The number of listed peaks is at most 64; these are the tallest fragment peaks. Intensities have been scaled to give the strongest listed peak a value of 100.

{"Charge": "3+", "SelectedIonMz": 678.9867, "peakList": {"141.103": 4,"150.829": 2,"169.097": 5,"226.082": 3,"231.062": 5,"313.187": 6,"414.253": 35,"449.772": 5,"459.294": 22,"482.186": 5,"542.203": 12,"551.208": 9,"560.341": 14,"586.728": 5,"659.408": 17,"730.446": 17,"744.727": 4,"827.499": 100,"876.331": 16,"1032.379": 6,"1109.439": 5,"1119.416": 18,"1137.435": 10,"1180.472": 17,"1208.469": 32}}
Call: DDSGRETDSSSAPAVTPSKK
Confidence: 90%
Modified residues: none | Molecular formula: C81H135N25O36 | Calculated mass: 2033.9502 Da | Precursor mass error: -5.8 ppm | Matched intensity: 91% | Cleavages seen: 9 of 19 | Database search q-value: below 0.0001 | Protein: Ubiquitin carboxyl-terminal hydrolase 14 (Usp14, Q9JMA1) | Residues: 220-239 | Taxon: Mus musculus | Neutral mass: 2033.938 Da
Identified fragments: [(459.29, "y4"), (560.34, "y5"), (659.41, "y6"), (730.45, "y7"), (827.50, "y8"), (414.25, "y8²⁺"), (449.77, "y9²⁺"), (231.06, "b2"), (876.33, "b8"), (482.19, "b9²⁺"), (1137.44, "b11"), (1208.47, "b12"), (1032.38, "b10-H2O"), (1119.42, "b11-H2O"), (1109.44, "a11"), (1180.47, "a12"), (141.10, "int(AP-CO)"), (169.10, "int(AP)"), (313.19, "int(PSK)")]

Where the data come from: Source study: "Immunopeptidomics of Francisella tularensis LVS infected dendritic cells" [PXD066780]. Digestion: none; peptides measured without protease treatment. The measurements were made on Q Exactive.